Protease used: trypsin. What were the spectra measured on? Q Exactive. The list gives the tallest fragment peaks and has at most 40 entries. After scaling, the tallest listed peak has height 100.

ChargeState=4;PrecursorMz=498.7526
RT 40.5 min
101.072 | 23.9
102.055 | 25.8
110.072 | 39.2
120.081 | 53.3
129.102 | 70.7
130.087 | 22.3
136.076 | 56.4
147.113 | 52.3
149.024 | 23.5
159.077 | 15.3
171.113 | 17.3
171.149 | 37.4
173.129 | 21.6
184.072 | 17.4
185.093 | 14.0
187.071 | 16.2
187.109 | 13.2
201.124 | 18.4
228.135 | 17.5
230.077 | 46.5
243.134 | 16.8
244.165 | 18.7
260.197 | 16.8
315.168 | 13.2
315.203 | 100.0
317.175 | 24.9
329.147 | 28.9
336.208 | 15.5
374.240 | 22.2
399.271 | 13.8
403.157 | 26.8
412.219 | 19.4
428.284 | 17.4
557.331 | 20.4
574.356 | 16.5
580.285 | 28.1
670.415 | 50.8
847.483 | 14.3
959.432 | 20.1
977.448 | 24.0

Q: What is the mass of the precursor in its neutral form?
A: Result 1990.981 Da; calc: (m/z − 1.00728) × 4.

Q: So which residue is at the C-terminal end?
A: Lysine (K).

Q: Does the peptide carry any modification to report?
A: None to report.

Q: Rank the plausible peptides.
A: KDAQHYFSESQPSINLK
Estimated confidence: very strong
Other contenders: nothing close

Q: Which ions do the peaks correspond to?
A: {"147.113": "y1", "260.197": "y2", "374.240": "y3", "244.165": "y4²⁺", "574.356": "y5", "336.208": "y6²⁺", "315.168": "b3", "580.285": "b5", "977.448": "b8", "129.102": "y1-H2O", "130.087": "y1-NH3", "557.331": "y5-NH3", "959.432": "b8-H2O", "412.219": "int. PSIN", "101.072": "immonium Q", "102.055": "immonium E", "110.072": "immonium H", "120.081": "immonium F", "136.076": "immonium Y"}

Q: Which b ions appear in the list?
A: b3, b5 and b8.

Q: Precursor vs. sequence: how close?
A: The error is +3.2 ppm, given a calculated m/z of 498.7510.